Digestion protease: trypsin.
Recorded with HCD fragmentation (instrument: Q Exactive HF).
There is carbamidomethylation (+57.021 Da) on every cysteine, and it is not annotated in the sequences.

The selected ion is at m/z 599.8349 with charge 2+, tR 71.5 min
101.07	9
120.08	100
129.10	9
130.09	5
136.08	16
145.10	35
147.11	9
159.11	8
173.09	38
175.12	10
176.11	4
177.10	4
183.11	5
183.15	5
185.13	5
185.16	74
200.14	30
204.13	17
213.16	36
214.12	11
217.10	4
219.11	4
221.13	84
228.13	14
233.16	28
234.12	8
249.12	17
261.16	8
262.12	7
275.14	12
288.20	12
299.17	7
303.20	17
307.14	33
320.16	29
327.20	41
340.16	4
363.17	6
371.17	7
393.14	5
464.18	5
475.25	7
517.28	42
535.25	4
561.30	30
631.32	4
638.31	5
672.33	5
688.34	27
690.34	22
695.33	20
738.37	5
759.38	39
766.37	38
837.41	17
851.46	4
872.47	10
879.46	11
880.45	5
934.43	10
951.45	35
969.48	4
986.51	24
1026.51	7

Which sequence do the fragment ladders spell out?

The precursor's neutral mass is 1197.655 Da, given m/z 599.8349 and charge 2+.

For the y series, read from the C-terminus and start from water plus a proton (19.018):
y1 147.11: +128.09 = K
y2 307.14: +160.03 = C(+57.02)
y4 517.28: +210.14 = a gap consistent with L/I + P
y5 631.32: +114.04 = N
y6 688.34: +57.02 = G
y7 759.38: +71.04 = A
y8 872.47: +113.09 = L/I
y9 986.51: +114.04 = N
Between the last y ion and the whole peptide (MH+): 212.15 = a gap consistent with L/I + V

b ladder from the N-terminus, baseline proton = 1.007:
b2 213.16: +212.15 = a gap consistent with L/I + V
b3 327.20: +114.04 = N

That gives [gap 212.15]NLAGN[gap 210.14]CK; these steps do not settle the rest. L is written for L/I.

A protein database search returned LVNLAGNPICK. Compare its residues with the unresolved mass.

Gap 212.15 -> LV (212.152)
Gap 210.14 -> PI (210.137)
Peptide mass: 1197.654 Da (calculated).

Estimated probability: 99%
Peaks accounted for: 129.10 -> y1-H2O, 130.09 -> y1-NH3, 147.11 -> y1, 185.16 -> a2, 213.16 -> b2, 299.17 -> internal NLA, 307.14 -> y2, 327.20 -> b3, 340.16 -> internal AGNP, 371.17 -> internal PIC, 517.28 -> y4, 631.32 -> y5, 688.34 -> y6, 759.38 -> y7, 872.47 -> y8, 969.48 -> y9-NH3, 986.51 -> y9
Likely also present: TAFIAGYGDVGK (2+, m/z 599.81): 173.09 -> b2, 204.13 -> y2, 303.20 -> y3, 320.16 -> b3, 475.25 -> y5, 561.30 -> b6, 638.31 -> y6, 695.33 -> y7, 766.37 -> y8, 879.46 -> y9